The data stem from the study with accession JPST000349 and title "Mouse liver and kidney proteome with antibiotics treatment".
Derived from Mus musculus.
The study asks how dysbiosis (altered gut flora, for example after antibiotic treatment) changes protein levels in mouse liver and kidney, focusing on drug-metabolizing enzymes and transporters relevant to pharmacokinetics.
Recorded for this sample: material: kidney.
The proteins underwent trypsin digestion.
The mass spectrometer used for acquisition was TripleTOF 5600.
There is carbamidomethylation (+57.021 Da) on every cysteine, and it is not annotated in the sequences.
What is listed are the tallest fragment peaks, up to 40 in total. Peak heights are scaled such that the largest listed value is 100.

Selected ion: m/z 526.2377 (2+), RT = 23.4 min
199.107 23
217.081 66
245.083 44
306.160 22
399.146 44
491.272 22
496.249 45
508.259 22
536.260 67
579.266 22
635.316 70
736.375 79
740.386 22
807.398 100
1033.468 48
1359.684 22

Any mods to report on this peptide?
None to report.

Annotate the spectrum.
217.081 a2
306.160 y2
399.146 b4-H2O
536.260 y4
635.316 y5
736.375 y6
807.398 y7

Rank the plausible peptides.
DEATVTEMR
Est. probability: 0.99

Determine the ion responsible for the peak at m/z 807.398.
The ion observed at m/z 807.398 is y7. It represents the last 7 residues (ATVTEMR), charge 1+.

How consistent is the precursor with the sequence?
By calculation the m/z is 526.2399, which means an error of -4.1 ppm.

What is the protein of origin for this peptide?
Solute carrier family 12 member 3 (Slc12a3, P59158), residues 907 to 915.